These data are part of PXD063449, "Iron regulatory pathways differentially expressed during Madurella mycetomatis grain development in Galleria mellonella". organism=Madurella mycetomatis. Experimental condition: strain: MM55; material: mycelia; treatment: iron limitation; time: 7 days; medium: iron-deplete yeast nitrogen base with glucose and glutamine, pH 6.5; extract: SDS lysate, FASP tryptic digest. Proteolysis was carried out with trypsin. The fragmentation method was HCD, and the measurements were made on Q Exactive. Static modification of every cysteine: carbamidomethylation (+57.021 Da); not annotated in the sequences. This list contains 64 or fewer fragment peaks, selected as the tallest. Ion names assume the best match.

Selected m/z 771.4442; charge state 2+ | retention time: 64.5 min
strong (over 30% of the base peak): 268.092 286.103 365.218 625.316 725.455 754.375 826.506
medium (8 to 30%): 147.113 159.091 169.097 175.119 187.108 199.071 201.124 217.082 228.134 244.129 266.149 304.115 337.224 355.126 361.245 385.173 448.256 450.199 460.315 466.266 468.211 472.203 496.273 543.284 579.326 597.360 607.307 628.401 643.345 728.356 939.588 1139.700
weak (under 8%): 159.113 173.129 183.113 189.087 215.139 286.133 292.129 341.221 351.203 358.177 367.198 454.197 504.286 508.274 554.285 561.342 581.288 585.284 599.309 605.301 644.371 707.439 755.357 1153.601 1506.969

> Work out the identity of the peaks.
725.455 y7, 286.103 b3-H2O, 365.218 int PPAV, 826.506 y8, 199.071 b2-H2O, 939.588 y9, 466.266 int PPAVT, 472.203 b5-H2O, 361.245 y3, 266.149 int PPA, 628.401 y6, 1139.700 y11, 217.082 b2, 460.315 y4, 385.173 b4-H2O, 147.113 y1, 304.115 b3, 189.087 a2, 707.439 y7-H2O, 585.284 b6-H2O, 367.198 int TPPA

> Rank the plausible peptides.
DTSVSIITPPAVTLK [very high]

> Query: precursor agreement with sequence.
We calculate m/z 771.4429, so the error is +1.7 ppm.

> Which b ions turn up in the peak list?
b2 and b3.

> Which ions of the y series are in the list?
y1, y3, y4, y6, y7, y8, y9 and y11.